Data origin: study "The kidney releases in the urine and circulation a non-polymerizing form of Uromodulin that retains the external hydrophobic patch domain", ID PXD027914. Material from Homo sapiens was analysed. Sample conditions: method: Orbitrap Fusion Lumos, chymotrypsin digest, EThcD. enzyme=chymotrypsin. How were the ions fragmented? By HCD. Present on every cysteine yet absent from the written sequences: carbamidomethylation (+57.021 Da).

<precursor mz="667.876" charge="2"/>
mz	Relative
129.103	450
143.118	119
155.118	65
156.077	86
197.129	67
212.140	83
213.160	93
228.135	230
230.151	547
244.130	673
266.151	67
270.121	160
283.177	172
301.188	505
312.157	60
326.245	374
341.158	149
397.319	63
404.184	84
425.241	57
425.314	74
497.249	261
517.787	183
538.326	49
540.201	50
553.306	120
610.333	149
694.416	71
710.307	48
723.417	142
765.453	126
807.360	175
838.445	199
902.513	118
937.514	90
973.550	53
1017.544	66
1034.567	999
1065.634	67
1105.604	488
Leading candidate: TKAPVDLLGVAHN (confident, 99%)
Chemical formula: C59H99N17O18
Monoisotopic mass: 1333.7354 Da
Share of listed intensity explained: 63%
Bonds covered: 9 of 12
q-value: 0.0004
From protein: Complement C4-A (C4A, P0C0L4)
Position in protein: 1203-1215
Taxon: Homo sapiens
Specificity: one end was not made by the enzyme
Order not fixed by the main ion series: T1-K2, G9-V10, H12-N13
Matched peaks:
mz,ion
1034.567,y(10)
230.151,b(2)
301.188,b(3)
1105.604,y(11)
497.249,y(5)
228.135,internal GVA
838.445,y(8)
517.787,y(10)++
283.177,b(3)-H2O
270.121,y(2)
341.158,y(3)
610.333,y(6)
723.417,y(7)
553.306,y(11)++
937.514,y(9)
212.140,b(2)-H2O
197.129,internal PV
1065.634,b(11)
1017.544,y(10)-NH3
312.157,internal PVD
425.241,internal PVDL
538.326,internal PVDLL